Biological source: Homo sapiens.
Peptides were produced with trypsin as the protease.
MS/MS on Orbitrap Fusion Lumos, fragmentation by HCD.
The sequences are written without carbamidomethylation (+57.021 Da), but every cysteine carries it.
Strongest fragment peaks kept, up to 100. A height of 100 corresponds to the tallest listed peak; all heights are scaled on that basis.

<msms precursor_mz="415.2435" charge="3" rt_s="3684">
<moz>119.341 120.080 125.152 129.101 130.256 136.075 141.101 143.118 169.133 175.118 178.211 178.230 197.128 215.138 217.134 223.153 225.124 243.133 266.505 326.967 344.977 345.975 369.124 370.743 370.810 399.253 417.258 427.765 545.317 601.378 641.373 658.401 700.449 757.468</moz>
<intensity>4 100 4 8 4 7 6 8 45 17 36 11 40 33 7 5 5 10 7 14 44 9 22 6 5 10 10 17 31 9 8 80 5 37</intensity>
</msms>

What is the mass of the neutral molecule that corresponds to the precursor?
1242.709 Da. Working: subtract the proton mass 1.00728 from the m/z, then multiply by 3.

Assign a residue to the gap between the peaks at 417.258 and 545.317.
The gap amounts to 128.059; the matching residue is glutamine (Q) at residue mass 128.059.

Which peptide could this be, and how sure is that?
ELFPVLQK[GG]R 99%

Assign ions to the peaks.
imm(F) at 120.080, internal PV-CO at 169.133, y1 at 175.118, internal PV at 197.128, a2 at 215.138, b2-H2O at 225.124, b2 at 243.133, y2 at 417.258, y6++ at 427.765, y3 at 545.317, y4-NH3 at 641.373, y4 at 658.401, y5 at 757.468

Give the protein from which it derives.
Integrator complex assembly factor BRAT1 (BRAT1, Q6PJG6), residues 500 to 508.

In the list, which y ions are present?
y1, y2, y3, y4, y5 and y6.

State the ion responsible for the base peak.
That peak, m/z 120.080, is imm(F): the immonium ion of phenylalanine.

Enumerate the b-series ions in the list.
b2.